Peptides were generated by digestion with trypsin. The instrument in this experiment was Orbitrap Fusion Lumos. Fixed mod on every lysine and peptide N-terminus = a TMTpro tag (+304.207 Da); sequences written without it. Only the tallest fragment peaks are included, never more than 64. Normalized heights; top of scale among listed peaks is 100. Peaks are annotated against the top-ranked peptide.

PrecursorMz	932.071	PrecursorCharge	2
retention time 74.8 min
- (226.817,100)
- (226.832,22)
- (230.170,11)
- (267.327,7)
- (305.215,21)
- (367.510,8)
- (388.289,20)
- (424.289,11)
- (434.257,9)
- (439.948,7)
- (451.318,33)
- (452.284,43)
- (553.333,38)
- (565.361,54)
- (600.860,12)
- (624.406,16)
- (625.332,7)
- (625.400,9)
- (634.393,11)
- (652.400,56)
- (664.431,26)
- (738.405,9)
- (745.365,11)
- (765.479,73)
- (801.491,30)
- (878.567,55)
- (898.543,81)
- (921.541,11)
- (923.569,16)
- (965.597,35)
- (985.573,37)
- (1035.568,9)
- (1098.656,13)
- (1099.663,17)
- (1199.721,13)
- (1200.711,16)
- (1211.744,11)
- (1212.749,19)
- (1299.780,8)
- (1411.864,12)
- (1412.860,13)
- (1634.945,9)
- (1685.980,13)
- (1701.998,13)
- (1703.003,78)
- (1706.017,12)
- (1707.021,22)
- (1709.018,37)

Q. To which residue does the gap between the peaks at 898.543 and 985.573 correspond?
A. The residue matching the gap of 87.030 is serine (S), residue mass 87.032.

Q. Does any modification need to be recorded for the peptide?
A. None to report.

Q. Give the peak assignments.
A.
y1 +K: 451.318
y2 +N: 565.361
y3 +V: 664.431
y4 +H: 801.491
y5 +P: 898.543
y6 +S: 985.573
y7 +I: 1098.656
y8 +L: 1211.744
y10 +TV: 1411.864
b1 +F: 452.284
b2 +T: 553.333
b3 +V: 652.400
b4 +L: 765.479
b5 +I: 878.567
b6 +S: 965.597
b8 +PH: 1199.721
b3-H2O: 634.393
a1: 424.289
a3: 624.406
p-NH3++: 923.569
cleaved tag: 305.215
y7 isotope: 1099.663
y10 isotope: 1412.860

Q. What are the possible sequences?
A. {"FTVLISPHVNK": "99%"}

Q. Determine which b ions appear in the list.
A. b1, b2, b3, b4, b5, b6 and b8.

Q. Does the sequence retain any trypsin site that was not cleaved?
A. Zero.

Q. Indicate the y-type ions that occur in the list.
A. y1, y2, y3, y4, y5, y6, y7, y8 and y10.